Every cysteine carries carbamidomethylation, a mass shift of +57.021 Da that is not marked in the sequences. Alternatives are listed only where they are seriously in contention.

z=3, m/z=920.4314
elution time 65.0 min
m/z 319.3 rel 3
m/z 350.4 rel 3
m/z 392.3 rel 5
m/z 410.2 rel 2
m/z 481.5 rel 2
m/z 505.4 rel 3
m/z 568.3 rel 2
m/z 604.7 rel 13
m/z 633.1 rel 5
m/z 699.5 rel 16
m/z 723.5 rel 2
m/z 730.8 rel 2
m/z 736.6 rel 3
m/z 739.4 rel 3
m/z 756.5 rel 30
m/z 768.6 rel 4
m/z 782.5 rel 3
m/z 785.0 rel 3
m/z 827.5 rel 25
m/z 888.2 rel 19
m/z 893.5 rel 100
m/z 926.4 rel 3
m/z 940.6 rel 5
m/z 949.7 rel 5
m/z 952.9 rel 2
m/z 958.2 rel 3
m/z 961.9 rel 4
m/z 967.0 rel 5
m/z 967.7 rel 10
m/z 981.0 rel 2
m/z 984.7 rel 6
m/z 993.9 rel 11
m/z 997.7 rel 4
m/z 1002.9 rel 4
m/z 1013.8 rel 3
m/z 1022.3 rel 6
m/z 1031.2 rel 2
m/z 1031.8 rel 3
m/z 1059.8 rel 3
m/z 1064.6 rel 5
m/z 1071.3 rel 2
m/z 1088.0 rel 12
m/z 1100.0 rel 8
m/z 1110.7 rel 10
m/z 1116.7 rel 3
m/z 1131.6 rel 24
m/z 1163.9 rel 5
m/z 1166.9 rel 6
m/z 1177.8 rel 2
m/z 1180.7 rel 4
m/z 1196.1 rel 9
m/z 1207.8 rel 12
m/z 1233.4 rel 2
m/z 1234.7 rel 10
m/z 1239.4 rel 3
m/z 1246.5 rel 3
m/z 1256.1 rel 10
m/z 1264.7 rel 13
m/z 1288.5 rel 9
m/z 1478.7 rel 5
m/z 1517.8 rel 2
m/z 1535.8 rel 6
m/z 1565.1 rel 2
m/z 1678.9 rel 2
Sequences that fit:
1) QGPSGASGERGPP(+15.99)GP(+15.99)MGPP(+15.99)GLAGPPGESGR, 0.55
2) QGPSGASGERGPP(+15.99)GPM(+15.99)GPP(+15.99)GLAGPPGESGR, 0.10
3) anything else, 0.35
Positional isomers that this scan does not fully resolve.
Interpreted peaks, assuming the first:
319.3	y3
350.4	y7²⁺
410.2	b5-NH3
505.4	y5
568.3	b7-NH3
604.7	y13²⁺
633.1	y14²⁺
699.5	y7
756.5	y8
827.5	y9
940.6	y10
967.0	b21²⁺
993.9	b22-H2O²⁺
997.7	y11
1031.2	b23²⁺
1059.8	y22²⁺
1064.6	b12-NH3
1088.0	y23²⁺
1110.7	y12
1131.6	y24²⁺
1196.1	y26²⁺
1207.8	y13
1234.7	b14-NH3
1239.4	y27²⁺
1264.7	y14
1478.7	b16-NH3
1535.8	b17-NH3
1678.9	y18

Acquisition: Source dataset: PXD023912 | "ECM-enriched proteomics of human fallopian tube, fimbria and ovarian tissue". The sample was prepared from Homo sapiens. Digestion protease: trypsin. Tandem mass spectra were obtained on Q Exactive. Fragment tolerance: 0.5 m/z.